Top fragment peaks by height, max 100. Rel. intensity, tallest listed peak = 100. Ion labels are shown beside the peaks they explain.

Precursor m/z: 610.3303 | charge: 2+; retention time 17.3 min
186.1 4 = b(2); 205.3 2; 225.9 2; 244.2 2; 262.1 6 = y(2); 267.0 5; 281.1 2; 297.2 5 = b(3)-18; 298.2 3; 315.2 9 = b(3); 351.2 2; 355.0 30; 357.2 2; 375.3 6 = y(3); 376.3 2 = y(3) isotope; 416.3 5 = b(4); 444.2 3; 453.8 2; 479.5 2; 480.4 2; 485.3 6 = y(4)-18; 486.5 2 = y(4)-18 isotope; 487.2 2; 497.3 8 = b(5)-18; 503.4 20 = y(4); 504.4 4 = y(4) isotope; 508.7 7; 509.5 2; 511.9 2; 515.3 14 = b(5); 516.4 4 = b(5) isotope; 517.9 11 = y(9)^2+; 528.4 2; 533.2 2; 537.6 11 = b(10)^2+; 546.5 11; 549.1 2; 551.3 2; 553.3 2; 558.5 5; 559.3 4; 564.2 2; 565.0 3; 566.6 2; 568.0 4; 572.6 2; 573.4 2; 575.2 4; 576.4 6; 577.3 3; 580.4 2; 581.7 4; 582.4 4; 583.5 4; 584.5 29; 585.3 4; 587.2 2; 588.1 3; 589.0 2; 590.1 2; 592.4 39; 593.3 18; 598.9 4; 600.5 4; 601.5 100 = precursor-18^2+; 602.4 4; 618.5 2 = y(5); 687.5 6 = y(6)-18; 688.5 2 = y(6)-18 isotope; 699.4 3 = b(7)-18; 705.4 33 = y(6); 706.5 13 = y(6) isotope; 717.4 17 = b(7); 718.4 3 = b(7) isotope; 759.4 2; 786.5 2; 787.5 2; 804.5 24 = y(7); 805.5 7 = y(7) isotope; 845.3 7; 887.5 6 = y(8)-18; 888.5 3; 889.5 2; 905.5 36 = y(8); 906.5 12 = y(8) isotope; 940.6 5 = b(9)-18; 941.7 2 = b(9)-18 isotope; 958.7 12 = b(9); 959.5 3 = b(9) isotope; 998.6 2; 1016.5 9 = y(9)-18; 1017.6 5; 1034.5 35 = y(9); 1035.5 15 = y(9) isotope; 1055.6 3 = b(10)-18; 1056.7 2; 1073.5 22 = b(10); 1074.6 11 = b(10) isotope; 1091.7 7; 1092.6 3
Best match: GKETVSDKIDK
Conf.: very high, 99%
Elemental formula: C51H90N14O20; Theoretical neutral mass: 1218.6456 Da; Precursor mass error: +0.4 ppm; Measured neutral mass: 1218.646 Da; Residues whose order the peaks leave open: G1-K2

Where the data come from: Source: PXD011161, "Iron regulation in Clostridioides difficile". Source organism: Clostridioides difficile 050-P50-2011. Sample conditions: material: cells (cytoplasmic proteome); genotype: wild type; treatment: low iron; dose: 0.2 µM iron; time: exponential growth phase; medium: Clostridium difficile minimal medium (CDMM). Protein digestion was performed with trypsin. Spectra were acquired by CID fragmentation; the instrument was LTQ Orbitrap Elite. Fragment m/z values are accurate only to about 0.5.